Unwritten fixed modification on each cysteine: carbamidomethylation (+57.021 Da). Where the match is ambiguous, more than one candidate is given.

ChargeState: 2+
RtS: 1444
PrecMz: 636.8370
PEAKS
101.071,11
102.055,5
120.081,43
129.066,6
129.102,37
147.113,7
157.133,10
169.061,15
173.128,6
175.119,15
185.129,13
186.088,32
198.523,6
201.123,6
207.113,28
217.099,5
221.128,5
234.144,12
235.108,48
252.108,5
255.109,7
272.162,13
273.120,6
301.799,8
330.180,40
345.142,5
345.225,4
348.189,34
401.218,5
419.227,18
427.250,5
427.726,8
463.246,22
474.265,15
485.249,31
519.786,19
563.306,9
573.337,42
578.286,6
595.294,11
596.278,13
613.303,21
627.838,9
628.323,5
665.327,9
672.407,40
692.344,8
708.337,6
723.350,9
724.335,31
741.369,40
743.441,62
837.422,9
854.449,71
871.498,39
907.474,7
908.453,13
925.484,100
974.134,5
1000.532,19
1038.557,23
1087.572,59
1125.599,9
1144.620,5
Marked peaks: 101.071 = imm Q, 120.081 = imm F, 129.102 = y1-18, 147.113 = y1, 157.133 = internal IA-28, 173.128 = internal SI-28, 185.129 = internal IA, 201.123 = internal SI, 207.113 = a2, 217.099 = b2-18, 234.144 = y2, 235.108 = b2, 252.108 = internal HN, 272.162 = internal SIA, 330.180 = b3-18, 348.189 = b3, 401.218 = b4-18, 419.227 = b4, 427.726 = y7^2, 463.246 = b8^2, 485.249 = y4, 519.786 = y9^2, 563.306 = y10^2, 595.294 = y5-18, 596.278 = y5-17, 613.303 = y5, 627.838 = precursor-18^2, 628.323 = precursor-17^2, 723.350 = y6-18, 724.335 = y6-17, 741.369 = y6, 837.422 = y7-17, 854.449 = y7, 907.474 = b8-18, 908.453 = b8-17, 925.484 = b8, 1038.557 = y9, 1125.599 = y10
Sequence: FSIALQQHNSK [very strong, 99%]
Modified residues: none
Calculated mass: 1271.6622 Da
Precursor error: -2.2 ppm
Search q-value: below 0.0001
Apparently also in the isolation window: GQSEQAVVEVAR, charge 2, m/z 636.83; its peaks: 175.119 = y1, 186.088 = b2, 273.120 = b3, 345.225 = y3, 474.265 = y4, 573.337 = y5, 743.441 = y7, 871.498 = y8, 1000.532 = y9, 1087.572 = y10

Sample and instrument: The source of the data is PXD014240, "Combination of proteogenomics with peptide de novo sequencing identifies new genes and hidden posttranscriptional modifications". Sampled organism(s): Sordaria macrospora. Mycelium ground in liquid nitrogen, buffer extraction, ethanol precipitation, trypsin or GluC digestion; fractionated peptides on Ultimate 3000 nanoLC with Q Exactive HF, or unfractionated on Orbitrap Fusion Lumos for label-free quantification and PRM; PEAKS searches. Conditions of this sample: strain: R19027 (wild type); genotype: wild type; genome: PRJNA391581; material: mycelium; time: 7 days; medium: BMM liquid medium; method: trypsin digestion, pH 8. Enzyme used for proteolysis: trypsin.